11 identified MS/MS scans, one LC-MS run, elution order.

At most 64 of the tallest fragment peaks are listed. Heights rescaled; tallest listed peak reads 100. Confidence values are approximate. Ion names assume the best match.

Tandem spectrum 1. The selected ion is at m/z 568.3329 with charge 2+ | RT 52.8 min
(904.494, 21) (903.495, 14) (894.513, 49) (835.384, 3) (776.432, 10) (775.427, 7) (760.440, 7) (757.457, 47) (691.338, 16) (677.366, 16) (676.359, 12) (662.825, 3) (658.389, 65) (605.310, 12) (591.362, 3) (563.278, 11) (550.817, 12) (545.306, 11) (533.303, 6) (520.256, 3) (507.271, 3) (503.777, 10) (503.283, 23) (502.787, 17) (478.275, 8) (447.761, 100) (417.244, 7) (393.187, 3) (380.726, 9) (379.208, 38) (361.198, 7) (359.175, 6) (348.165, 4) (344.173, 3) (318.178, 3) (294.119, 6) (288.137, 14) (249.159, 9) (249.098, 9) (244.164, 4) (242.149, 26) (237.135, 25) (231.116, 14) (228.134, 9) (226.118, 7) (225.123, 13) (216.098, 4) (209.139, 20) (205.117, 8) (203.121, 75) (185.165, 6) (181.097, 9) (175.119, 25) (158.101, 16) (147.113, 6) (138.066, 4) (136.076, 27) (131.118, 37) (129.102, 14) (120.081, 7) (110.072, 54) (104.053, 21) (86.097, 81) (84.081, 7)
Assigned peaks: 86.097 = immonium L/I, 110.072 = immonium H, 175.119 = y1, 209.139 = internal HV-CO, 225.123 = b2-NH3, 237.135 = internal HV, 242.149 = b2, 361.198 = b3-H2O, 379.208 = b3, 417.244 = y3, 447.761 = y7++, 478.275 = b4, 502.787 = y8-H2O++, 503.283 = y8-NH3++, 545.306 = y4, 591.362 = b5, 658.389 = y5, 757.457 = y6, 894.513 = y7
Leading candidate: LQHVLQLER (confidence 99%)
Modified residues: none
Error: +0.3 ppm
Share of listed intensity explained: 55%
Backbone bonds with an ion: 6 of 8
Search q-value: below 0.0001

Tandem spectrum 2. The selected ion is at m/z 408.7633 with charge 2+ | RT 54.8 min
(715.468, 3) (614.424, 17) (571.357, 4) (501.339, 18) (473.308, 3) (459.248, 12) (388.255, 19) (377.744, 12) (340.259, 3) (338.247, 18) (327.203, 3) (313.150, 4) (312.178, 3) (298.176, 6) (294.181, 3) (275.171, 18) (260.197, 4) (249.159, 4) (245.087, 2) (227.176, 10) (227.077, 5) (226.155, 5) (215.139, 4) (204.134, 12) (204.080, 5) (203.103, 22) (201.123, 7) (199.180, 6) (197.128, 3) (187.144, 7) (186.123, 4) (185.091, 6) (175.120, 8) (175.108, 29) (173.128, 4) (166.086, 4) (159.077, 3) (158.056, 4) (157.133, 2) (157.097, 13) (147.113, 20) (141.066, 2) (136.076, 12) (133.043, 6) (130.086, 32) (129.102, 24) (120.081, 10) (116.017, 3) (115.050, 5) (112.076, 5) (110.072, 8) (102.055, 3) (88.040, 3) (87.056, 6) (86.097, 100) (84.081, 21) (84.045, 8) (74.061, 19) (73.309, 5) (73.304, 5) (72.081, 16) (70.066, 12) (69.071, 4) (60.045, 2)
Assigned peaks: 74.061 = a1, 84.081 = immonium K-NH3, 86.097 = immonium L/I, 129.102 = y1-H2O, 130.086 = y1-NH3, 147.113 = y1, 175.108 = a2, 185.091 = b2-H2O, 186.123 = y2-H2O, 187.144 = internal TI-CO, 197.128 = internal TI-H2O, 199.180 = internal II-CO, 203.103 = b2, 204.134 = y2, 215.139 = internal TI, 227.176 = internal II, 275.171 = y3, 298.176 = b3-H2O, 340.259 = internal IIL, 388.255 = y4, 501.339 = y5, 614.424 = y6, 715.468 = y7
Leading candidate: TTIILAGK (confidence 99%)
Modified residues: none
Error: +0.5 ppm
Share of listed intensity explained: 62%
Backbone bonds with an ion: 7 of 7
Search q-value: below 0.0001

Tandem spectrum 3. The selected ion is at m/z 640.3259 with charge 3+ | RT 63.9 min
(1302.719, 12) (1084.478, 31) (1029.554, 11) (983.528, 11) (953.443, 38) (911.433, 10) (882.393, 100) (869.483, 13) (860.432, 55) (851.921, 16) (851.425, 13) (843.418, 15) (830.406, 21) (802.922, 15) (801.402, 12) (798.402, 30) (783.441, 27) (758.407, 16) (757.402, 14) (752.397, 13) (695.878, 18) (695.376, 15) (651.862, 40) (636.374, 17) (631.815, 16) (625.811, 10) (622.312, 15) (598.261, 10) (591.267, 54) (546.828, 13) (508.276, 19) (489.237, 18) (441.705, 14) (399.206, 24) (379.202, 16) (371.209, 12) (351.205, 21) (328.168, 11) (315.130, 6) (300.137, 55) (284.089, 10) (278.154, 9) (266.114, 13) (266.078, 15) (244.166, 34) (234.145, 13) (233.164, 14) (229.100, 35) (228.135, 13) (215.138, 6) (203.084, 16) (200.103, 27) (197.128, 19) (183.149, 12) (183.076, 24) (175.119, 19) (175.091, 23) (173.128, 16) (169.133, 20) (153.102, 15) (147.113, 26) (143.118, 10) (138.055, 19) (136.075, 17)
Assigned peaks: 147.113 = y1, 183.076 = b2-NH3, 200.103 = b2, 234.145 = y2, 315.130 = b3, 651.862 = y12++, 695.376 = y13++, 695.878 = y13++ M+1, 752.397 = y14++, 802.922 = y15++, 843.418 = b16++, 851.425 = y16-H2O++, 851.921 = y16-NH3++, 860.432 = y16++, 953.443 = b10-H2O, 1302.719 = y12
Leading candidate: AQDTNSPGLSNRPSLFSK (confidence 90%)
Modified residues: none
Error: +0.7 ppm
Share of listed intensity explained: 27%
Backbone bonds with an ion: 7 of 17
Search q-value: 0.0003

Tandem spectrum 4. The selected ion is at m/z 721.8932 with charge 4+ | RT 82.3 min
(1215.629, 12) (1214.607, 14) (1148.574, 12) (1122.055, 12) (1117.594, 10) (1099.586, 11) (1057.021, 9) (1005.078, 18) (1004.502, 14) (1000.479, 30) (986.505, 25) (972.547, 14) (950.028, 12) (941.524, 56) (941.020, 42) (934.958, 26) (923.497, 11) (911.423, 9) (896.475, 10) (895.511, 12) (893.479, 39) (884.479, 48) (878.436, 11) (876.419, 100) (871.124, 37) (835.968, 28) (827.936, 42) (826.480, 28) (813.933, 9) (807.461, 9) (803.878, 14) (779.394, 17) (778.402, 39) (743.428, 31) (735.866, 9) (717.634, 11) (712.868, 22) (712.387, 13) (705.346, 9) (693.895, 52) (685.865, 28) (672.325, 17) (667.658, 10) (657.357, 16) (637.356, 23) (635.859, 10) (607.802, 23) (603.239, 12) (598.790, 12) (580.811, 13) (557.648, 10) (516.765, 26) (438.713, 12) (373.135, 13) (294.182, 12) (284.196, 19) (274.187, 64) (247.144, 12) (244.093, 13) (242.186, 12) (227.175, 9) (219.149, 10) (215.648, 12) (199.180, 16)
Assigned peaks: 274.187 = y2, 438.713 = y8++, 603.239 = internal PGFGED, 685.865 = b12++, 717.634 = precursor-NH3++++, 778.402 = b14++, 827.936 = b15++, 871.124 = b24+++, 876.419 = y8, 884.479 = b16++, 941.020 = b17++, 941.524 = b17++ M+1, 986.505 = y9-H2O, 1099.586 = y10-H2O, 1117.594 = y10, 1122.055 = y21-H2O++
Leading candidate: RVVLRGETAC[Carbamidomethyl]IDGQVLLKPGFGEDVR (confidence 90%)
Modified residues: carbamidomethylation on C10
Error: +1.7 ppm
Share of listed intensity explained: 41%
Backbone bonds with an ion: 7 of 25
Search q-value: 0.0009

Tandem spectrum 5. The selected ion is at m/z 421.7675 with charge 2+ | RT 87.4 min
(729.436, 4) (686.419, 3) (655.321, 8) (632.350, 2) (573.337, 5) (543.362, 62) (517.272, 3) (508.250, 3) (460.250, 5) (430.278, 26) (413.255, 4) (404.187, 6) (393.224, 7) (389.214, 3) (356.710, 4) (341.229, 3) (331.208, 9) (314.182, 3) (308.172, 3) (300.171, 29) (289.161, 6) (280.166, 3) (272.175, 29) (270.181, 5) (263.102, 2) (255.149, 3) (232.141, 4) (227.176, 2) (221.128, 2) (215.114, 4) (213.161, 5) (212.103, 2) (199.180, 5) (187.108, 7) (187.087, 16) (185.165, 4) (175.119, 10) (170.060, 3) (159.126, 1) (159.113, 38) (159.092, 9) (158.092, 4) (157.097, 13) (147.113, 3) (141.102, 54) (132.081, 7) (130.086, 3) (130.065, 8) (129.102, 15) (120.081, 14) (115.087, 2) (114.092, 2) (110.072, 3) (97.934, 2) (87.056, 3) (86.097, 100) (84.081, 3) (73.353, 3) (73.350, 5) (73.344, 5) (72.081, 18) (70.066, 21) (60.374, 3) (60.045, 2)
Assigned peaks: 72.081 = immonium V, 86.097 = immonium L/I, 129.102 = internal VG-CO, 157.097 = internal VG, 158.092 = y1-NH3, 159.092 = immonium W, 175.119 = y1, 185.165 = internal LV-CO, 199.180 = internal LL-CO, 213.161 = internal LV, 215.114 = y2-NH3, 227.176 = internal LL, 232.141 = y2, 272.175 = a2, 300.171 = b2, 314.182 = y3-NH3, 331.208 = y3, 413.255 = b3, 430.278 = y4, 543.362 = y5
Leading candidate: WLLVVGR (confidence 99%)
Modified residues: none
Error: +3.6 ppm
Share of listed intensity explained: 55%
Backbone bonds with an ion: 5 of 6
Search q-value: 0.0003

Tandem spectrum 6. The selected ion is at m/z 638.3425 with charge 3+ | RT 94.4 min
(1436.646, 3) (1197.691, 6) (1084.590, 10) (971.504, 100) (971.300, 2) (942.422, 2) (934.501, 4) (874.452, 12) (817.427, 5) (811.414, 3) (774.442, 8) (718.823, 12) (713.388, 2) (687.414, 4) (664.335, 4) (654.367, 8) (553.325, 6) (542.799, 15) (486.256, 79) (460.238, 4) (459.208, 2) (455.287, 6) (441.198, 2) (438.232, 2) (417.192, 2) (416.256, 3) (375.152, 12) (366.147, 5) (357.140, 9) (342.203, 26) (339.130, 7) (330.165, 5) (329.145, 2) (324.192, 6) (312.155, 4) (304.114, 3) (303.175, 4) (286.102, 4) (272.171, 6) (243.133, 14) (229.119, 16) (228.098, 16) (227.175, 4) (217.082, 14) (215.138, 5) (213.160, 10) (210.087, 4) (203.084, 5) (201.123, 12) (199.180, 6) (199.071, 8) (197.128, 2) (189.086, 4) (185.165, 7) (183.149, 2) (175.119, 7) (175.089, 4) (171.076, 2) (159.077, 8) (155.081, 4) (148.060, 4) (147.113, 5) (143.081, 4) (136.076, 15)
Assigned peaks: 136.076 = immonium Y, 155.081 = internal PG, 159.077 = b2, 175.119 = y1, 185.165 = internal VL-CO, 189.086 = internal SE-CO, 199.071 = internal SE-H2O, 199.180 = internal LL-CO, 201.123 = internal EV-CO, 213.160 = internal VL, 215.138 = internal EI-CO, 217.082 = internal SE, 227.175 = internal LL, 228.098 = b3-H2O, 229.119 = internal EV, 243.133 = internal EI, 286.102 = internal SSE-H2O, 303.175 = y2, 304.114 = internal SSE, 312.155 = internal SEI-H2O, 324.192 = internal IEV-H2O, 330.165 = internal SEI, 342.203 = internal IEV, 357.140 = b4-H2O, 375.152 = b4, 416.256 = y3, 455.287 = internal IEVL, 459.208 = internal SEIE, 486.256 = y8++, 542.799 = y9++, 553.325 = y4, 654.367 = y5, 713.388 = y12++, 811.414 = b8-H2O, 817.427 = y6, 874.452 = y7, 971.504 = y8, 1084.590 = y9
Leading candidate: ASSEIEVLLPGYTHLQR (confidence 99%)
Modified residues: none
Error: +0.1 ppm
Share of listed intensity explained: 81%
Backbone bonds with an ion: 12 of 16
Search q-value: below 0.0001

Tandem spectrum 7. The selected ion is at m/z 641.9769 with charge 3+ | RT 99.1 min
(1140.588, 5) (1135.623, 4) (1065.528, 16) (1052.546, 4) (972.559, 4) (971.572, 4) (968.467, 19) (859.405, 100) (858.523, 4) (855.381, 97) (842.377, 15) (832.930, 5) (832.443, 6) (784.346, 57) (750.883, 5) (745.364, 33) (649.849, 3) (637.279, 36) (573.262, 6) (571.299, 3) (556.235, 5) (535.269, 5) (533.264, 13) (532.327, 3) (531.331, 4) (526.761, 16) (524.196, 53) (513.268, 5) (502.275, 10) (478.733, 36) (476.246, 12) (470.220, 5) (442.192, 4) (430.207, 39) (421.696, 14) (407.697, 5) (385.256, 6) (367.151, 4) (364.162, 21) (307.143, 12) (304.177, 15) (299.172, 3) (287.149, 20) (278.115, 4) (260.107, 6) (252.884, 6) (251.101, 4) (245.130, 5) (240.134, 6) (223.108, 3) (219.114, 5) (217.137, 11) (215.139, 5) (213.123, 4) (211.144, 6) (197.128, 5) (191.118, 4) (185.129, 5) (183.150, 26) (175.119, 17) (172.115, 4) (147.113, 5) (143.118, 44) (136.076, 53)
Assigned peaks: 147.113 = y1, 183.150 = internal PL-CO, 185.129 = internal LA, 191.118 = internal AF-CO, 211.144 = internal PL, 219.114 = internal AF, 287.149 = b2-NH3, 304.177 = b2, 307.143 = y2, 364.162 = y3, 421.696 = b7-NH3++, 430.207 = b7++, 442.192 = internal PTQD, 470.220 = b8-NH3++, 478.733 = b8++, 502.275 = b4, 524.196 = y4, 526.761 = b9-NH3++, 533.264 = y9++, 535.269 = b9++, 556.235 = internal PTQDN, 637.279 = y5, 745.364 = b6, 784.346 = y6, 842.377 = b7-NH3, 855.381 = y7, 859.405 = b7, 968.467 = y8, 1065.528 = y9, 1140.588 = b10
Leading candidate: FRPTQDNPLAFLC[Carbamidomethyl]GC[Carbamidomethyl]K (confidence 99%)
Modified residues: carbamidomethylation on C13 and carbamidomethylation on C15
Error: -2.2 ppm
Share of listed intensity explained: 72%
Backbone bonds with an ion: 12 of 15
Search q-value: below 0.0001

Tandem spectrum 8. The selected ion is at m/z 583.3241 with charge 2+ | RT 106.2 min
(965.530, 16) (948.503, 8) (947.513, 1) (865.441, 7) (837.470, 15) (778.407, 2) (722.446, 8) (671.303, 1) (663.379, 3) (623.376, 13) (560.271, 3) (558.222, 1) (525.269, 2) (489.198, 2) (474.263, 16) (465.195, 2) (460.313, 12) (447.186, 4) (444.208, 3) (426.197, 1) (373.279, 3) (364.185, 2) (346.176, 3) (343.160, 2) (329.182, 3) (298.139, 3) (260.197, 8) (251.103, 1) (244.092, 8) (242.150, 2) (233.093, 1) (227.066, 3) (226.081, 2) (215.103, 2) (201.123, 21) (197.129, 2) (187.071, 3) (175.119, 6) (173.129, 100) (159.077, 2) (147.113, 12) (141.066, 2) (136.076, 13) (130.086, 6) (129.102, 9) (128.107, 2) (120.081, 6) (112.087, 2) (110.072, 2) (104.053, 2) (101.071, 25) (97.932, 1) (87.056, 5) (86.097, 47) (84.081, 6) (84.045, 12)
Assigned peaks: 84.045 = immonium Q-NH3, 84.081 = immonium K-NH3, 86.097 = immonium L/I, 101.071 = immonium Q, 129.102 = y1-H2O, 130.086 = y1-NH3, 136.076 = immonium Y, 147.113 = y1, 173.129 = a2, 201.123 = b2, 215.103 = internal DV, 233.093 = internal YS-H2O, 242.150 = internal LQ, 244.092 = internal QD, 251.103 = internal YS, 260.197 = y2, 329.182 = b3, 343.160 = internal QDV, 346.176 = internal YSL-H2O, 364.185 = internal YSL, 373.279 = y3, 426.197 = b4-H2O, 444.208 = b4, 460.313 = y4, 465.195 = internal DVYS, 474.263 = y8-H2O++, 525.269 = b5-H2O, 623.376 = y5, 722.446 = y6, 837.470 = y7, 947.513 = y8-H2O, 948.503 = y8-NH3, 965.530 = y8
Leading candidate: SLQDVYSLLK (confidence 99%)
Modified residues: none
Error: -4.6 ppm
Share of listed intensity explained: 86%
Backbone bonds with an ion: 8 of 9
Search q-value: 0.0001

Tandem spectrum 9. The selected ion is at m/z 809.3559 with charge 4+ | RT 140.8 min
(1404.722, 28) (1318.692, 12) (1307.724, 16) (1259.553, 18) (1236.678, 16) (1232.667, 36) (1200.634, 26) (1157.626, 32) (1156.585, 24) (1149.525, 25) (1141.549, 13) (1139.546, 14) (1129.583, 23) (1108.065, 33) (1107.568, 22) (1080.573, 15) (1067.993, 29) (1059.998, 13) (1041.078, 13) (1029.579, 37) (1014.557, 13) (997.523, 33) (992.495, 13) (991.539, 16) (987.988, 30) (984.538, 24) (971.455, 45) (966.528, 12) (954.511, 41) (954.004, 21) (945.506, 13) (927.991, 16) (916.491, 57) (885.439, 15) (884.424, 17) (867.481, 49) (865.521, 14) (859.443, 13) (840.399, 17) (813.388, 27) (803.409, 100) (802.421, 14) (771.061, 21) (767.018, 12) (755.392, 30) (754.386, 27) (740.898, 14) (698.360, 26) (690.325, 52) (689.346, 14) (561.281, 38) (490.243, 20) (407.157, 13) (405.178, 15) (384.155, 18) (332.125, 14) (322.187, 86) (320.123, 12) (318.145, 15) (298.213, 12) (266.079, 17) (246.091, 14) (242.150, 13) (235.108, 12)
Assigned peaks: 320.123 = b3, 322.187 = y2, 384.155 = internal YGY, 407.157 = b4, 754.386 = y6, 867.481 = y7, 966.528 = y8, 987.988 = y17++, 1067.993 = y18++, 1080.573 = y9, 1149.525 = y19++, 1200.634 = y10-NH3, 1259.553 = y21++, 1318.692 = y11
Leading candidate: GFDSFYGYYC[Carbamidomethyl]GAEDHFTHNVLGFLDFR (confidence 90%)
Modified residues: carbamidomethylation on C10
Error: -1.0 ppm
Share of listed intensity explained: 24%
Backbone bonds with an ion: 12 of 26
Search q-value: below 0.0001

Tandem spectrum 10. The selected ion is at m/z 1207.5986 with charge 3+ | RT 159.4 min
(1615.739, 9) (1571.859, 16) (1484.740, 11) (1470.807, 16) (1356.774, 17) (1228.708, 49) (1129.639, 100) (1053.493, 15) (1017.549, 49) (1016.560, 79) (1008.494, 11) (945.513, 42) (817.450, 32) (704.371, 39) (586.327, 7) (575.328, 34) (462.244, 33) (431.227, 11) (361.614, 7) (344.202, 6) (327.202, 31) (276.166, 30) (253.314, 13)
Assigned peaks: 276.166 = y2, 327.202 = b3, 431.227 = internal PSFV, 462.244 = y3, 575.328 = y4, 704.371 = y5, 817.450 = y6, 945.513 = y7, 1016.560 = y8, 1053.493 = b10, 1129.639 = y9, 1228.708 = y10, 1356.774 = y11, 1470.807 = y12, 1571.859 = y13
Leading candidate: LVNLGC[Carbamidomethyl]AMGHPSFVMSNSFTNQVLAQIELWTR (confidence 90%)
Modified residues: carbamidomethylation on C6
Error: +0.0 ppm
Share of listed intensity explained: 83%
Backbone bonds with an ion: 14 of 31
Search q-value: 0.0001

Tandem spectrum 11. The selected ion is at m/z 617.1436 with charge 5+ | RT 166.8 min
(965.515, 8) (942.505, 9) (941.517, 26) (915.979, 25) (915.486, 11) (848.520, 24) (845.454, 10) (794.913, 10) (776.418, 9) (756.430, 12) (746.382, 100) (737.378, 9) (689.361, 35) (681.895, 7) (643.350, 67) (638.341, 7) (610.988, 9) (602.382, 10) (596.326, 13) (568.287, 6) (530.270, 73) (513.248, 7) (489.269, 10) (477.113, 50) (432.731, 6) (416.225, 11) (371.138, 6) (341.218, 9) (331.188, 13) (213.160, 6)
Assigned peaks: 213.160 = internal VL, 341.218 = internal LQV, 416.225 = y4, 489.269 = b8++, 513.248 = y5-NH3, 530.270 = y5, 596.326 = b10++, 643.350 = y6, 681.895 = y13-H2O++, 689.361 = b12++, 737.378 = b13-H2O++, 746.382 = b13++, 756.430 = y7, 794.913 = b14++, 915.486 = b16++, 941.517 = y9
Leading candidate: HSFEIIHLLTGENPLQVLVNAIINSGPR (confidence 90%)
Modified residues: none
Error: +1.5 ppm
Share of listed intensity explained: 68%
Backbone bonds with an ion: 11 of 27
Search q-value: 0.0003

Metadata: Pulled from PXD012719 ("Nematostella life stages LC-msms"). The biological material was derived from Nematostella vectensis. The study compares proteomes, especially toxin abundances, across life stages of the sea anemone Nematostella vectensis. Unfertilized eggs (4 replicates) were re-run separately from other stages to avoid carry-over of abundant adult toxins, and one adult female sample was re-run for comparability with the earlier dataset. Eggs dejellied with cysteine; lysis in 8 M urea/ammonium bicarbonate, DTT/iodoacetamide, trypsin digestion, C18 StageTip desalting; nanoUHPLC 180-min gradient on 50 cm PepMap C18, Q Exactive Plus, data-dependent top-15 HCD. The proteins had been digested by trypsin. Ions fragmented via HCD.